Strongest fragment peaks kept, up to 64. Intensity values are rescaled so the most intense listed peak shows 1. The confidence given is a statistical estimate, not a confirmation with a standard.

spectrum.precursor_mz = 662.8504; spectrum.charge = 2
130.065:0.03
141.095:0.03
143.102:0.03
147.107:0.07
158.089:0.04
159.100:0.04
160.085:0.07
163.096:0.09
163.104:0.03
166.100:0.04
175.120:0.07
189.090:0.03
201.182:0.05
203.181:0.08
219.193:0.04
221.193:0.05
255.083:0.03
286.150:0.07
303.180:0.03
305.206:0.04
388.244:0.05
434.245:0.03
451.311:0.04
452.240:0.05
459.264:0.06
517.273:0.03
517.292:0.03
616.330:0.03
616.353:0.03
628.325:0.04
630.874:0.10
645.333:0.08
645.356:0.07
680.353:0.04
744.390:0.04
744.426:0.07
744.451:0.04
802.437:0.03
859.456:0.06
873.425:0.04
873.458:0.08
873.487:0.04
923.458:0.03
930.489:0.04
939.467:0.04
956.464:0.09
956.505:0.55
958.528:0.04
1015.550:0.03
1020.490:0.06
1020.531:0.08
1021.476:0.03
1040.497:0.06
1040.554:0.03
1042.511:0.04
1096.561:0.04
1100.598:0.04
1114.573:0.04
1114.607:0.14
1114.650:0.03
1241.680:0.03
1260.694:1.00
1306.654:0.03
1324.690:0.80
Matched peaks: [(158.09, "y1-NH3"), (175.12, "y1"), (286.15, "y3-NH3"), (303.18, "y3"), (452.24, "b1"), (459.26, "y5"), (517.29, "b2-CH4SO"), (628.33, "y6-NH3"), (645.36, "y6"), (680.35, "b3"), (744.43, "y7"), (802.44, "b4-CH4SO"), (859.46, "b5-CH4SO"), (873.46, "y8"), (923.46, "b5"), (958.53, "b6-CH4SO"), (1015.55, "b7-CH4SO"), (1324.69, "prec")]
Putative IDs:
1) [iTRAQ8plex]-M[Oxidation]EVWGVGAR - probable
Modifications: an iTRAQ 8-plex tag on the N-terminus and oxidation on M1
Formula: C51[13C]7H93N16[15N]O16S
Theoretical neutral mass: 1323.6912 Da
Mass error: -3.7 ppm
Matched intensity: 31%
Precursor neutral mass: 1323.686 Da

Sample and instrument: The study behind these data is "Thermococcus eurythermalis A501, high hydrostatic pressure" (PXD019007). The sample analysed here came from Thermococcus eurythermalis. Experimental condition: strain: A501; material: cells; medium: Thermococcales rich medium; genome: CP008887-CP008888. The sample was digested using trypsin. The mass spectrometer was TripleTOF 5600.